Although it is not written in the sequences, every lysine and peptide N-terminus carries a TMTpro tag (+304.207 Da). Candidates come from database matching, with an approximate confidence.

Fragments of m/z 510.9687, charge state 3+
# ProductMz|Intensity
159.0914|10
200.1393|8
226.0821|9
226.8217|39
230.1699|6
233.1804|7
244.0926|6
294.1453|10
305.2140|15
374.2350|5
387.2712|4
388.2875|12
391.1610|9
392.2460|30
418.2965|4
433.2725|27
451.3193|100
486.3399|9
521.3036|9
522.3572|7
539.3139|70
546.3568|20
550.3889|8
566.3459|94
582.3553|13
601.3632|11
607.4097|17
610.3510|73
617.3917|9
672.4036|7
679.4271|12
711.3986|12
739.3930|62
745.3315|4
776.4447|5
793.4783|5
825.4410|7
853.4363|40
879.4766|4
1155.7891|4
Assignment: QLANQADVLVR
ID confidence: 0.90
Next best: -
Modified residues: only the fixed ones | Calculated mass: 1529.8850 Da | Error: -0.5 ppm | Share of listed intensity explained: 13% | Backbone bonds with an ion: 7 of 10 | Neutral mass: 1529.884 Da | Order not shown by the fragments: N4-Q5, L9-R11
Labelled peaks: 433.2725 is b1, 546.3568 is b2, 305.2140 is cleaved tag, 601.3632 is y5, 617.3917 is b3, 486.3399 is y4, 672.4036 is y6, 387.2712 is y3

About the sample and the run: Proteolytic enzyme: trypsin. Spectra were acquired on Orbitrap Fusion Lumos.